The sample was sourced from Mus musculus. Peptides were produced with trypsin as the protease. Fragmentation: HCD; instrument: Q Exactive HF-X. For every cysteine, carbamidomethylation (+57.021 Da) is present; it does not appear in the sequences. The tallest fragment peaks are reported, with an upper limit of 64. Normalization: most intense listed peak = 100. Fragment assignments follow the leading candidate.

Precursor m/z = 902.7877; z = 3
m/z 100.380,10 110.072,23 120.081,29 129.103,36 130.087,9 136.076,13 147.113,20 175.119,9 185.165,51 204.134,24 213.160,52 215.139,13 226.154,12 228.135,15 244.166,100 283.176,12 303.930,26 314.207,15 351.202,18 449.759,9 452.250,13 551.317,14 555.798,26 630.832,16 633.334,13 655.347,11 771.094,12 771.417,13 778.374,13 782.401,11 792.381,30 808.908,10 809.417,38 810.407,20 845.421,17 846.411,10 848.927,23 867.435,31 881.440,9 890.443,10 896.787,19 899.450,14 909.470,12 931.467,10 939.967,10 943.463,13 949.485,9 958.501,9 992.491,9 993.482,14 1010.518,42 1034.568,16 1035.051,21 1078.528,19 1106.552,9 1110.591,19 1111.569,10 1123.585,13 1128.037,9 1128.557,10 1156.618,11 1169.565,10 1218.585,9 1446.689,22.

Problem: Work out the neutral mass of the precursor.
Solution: It comes to 2705.341 Da, via (m/z − 1.00728) × 3.

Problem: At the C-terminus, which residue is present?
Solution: Residue: lysine (K).

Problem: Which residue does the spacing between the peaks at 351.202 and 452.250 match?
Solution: For a gap of 101.048, the match is threonine (T), with residue mass 101.048.

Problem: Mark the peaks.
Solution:
| m/z | ion |
|---|---|
| 147.113 | y1+ |
| 204.134 | y2+ |
| 351.202 | y3+ |
| 452.250 | y4+ |
| 551.317 | y5+ |
| 810.407 | y8+ |
| 909.470 | y9+ |
| 1010.518 | y10+ |
| 1123.585 | y11+ |
| 630.832 | y12++ |
| 809.417 | y15++ |
| 931.467 | y17++ |
| 633.334 | b5+ |
| 845.421 | b7+ |
| 1218.585 | b10+ |
| 1446.689 | b12+ |
| 792.381 | b13++ |
| 848.927 | b14++ |
| 899.450 | b15++ |
| 992.491 | b17++ |
| 1078.528 | b19++ |
| 1128.037 | b20++ |
| 129.103 | y1-H2O+ |
| 130.087 | y1-NH3+ |
| 993.482 | y10-NH3+ |
| 1106.552 | y11-NH3+ |
| 1128.557 | y21-H2O++ |
| 890.443 | b15-H2O++ |
| 939.967 | b16-H2O++ |
| 1169.565 | b21-H2O++ |
| 896.787 | precursor-H2O+++ |
| 215.139 | int LT |
| 314.207 | int LTV |
| 110.072 | immonium H |
| 120.081 | immonium F |

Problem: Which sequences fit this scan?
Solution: RFESIPDMLELDHLTVSGDVTFGK
Estimated confidence: high, 98%
Close rivals: n/a

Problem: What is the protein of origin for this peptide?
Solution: UTP--glucose-1-phosphate uridylyltransferase (Ugp2, Q91ZJ5), residues 445 to 468.

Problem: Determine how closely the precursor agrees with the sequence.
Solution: Compared with the calculated m/z (902.7863), the error amounts to +1.6 ppm.

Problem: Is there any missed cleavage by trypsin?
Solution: Uncut after R1; total 1.